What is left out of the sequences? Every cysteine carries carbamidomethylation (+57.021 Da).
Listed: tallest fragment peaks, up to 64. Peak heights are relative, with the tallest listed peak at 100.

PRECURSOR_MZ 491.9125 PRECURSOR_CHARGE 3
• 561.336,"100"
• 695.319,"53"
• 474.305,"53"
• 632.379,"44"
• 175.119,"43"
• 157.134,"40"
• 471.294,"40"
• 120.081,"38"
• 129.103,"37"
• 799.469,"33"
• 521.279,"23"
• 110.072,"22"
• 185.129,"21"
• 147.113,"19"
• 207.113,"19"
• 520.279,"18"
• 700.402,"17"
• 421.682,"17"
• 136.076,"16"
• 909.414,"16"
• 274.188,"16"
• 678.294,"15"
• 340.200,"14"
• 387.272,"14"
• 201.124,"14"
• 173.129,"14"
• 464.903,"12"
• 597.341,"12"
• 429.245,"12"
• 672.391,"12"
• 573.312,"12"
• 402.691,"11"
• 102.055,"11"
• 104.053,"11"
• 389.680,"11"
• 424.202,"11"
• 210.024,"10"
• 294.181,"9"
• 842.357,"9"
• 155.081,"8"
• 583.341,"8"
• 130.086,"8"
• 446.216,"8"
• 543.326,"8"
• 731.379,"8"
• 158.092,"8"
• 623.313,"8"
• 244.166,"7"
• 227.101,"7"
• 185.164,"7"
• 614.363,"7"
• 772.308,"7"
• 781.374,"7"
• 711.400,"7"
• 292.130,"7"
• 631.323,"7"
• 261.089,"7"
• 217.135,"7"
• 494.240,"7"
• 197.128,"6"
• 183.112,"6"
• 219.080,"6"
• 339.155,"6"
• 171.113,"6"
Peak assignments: y1 175.12; y2 274.19; y3 387.27; y4 474.31; y5 561.34; y6 632.38; b4 494.24; b6 695.32; b7 842.36; b7^2 421.68; y1-NH3 158.09; y5-H2O 543.33; y6-H2O 614.36; b2-NH3 183.11; b6-CH4SO 631.32; b6-NH3 678.29; b6-H2O^2 339.16; int(SL-CO) 173.13; int(SL) 201.12; int(AM(ox)) 219.08; immonium M 104.05; immonium F 120.08
Possible identities:
  KAM(ox)FSNM(ox)ASSLVR, probability 0.99
Formula: C61H104N18O20S2
Theoretical neutral mass: 1472.7116 Da
Precursor mass error: +2.8 ppm
Matched intensity: 46%
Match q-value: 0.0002
Protein match: Large ribosomal subunit protein bL17 (rplQ, Q9KP09)
Position in protein: 18-30
Species: Vibrio cholerae
Observed mass: 1472.716 Da
Residues the ladder does not order: K1-F4, S5-N6

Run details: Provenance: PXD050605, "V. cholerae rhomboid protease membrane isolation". The sample derives from Vibrio cholerae O1 biovar El Tor str. N16961. Proteins were cut into peptides with trypsin. Data were collected on Orbitrap Fusion Lumos.